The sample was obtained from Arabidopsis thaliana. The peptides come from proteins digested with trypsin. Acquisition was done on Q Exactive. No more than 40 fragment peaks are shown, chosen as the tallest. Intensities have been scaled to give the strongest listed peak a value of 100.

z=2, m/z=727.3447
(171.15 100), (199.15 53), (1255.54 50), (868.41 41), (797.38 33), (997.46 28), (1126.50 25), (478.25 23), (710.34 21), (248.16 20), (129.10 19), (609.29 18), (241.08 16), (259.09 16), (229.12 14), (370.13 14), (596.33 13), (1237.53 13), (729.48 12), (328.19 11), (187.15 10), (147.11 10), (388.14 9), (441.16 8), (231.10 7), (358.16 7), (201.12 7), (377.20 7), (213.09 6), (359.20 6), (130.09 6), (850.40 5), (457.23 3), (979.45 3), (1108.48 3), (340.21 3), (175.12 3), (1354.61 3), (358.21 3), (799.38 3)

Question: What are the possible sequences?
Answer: VVEEEASTMTETK (99%)

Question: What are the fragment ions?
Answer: [(129.10, "y1-H2O"), (130.09, "y1-NH3"), (147.11, "y1"), (171.15, "a2"), (199.15, "b2"), (201.12, "internal-VE-CO"), (213.09, "internal-TE-H2O"), (229.12, "internal-VE"), (231.10, "internal-TE"), (241.08, "internal-EE-H2O"), (248.16, "y2"), (259.09, "internal-EE"), (328.19, "b3"), (358.16, "internal-VEE"), (359.20, "y3-H2O"), (370.13, "internal-EEE-H2O"), (377.20, "y3"), (388.14, "internal-EEE"), (457.23, "b4"), (478.25, "y4"), (609.29, "y5"), (710.34, "y6"), (797.38, "y7"), (850.40, "y8-H2O"), (868.41, "y8"), (979.45, "y9-H2O"), (997.46, "y9"), (1108.48, "y10-H2O"), (1126.50, "y10"), (1237.53, "y11-H2O"), (1255.54, "y11"), (1354.61, "y12")]

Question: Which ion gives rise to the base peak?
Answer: m/z 171.15 is assigned as a2, that is, the first 2 residues (VV), charge 1+, minus CO.

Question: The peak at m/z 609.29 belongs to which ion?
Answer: The identity of the m/z 609.29 peak is y5: the last 5 residues (MTETK), charge 1+.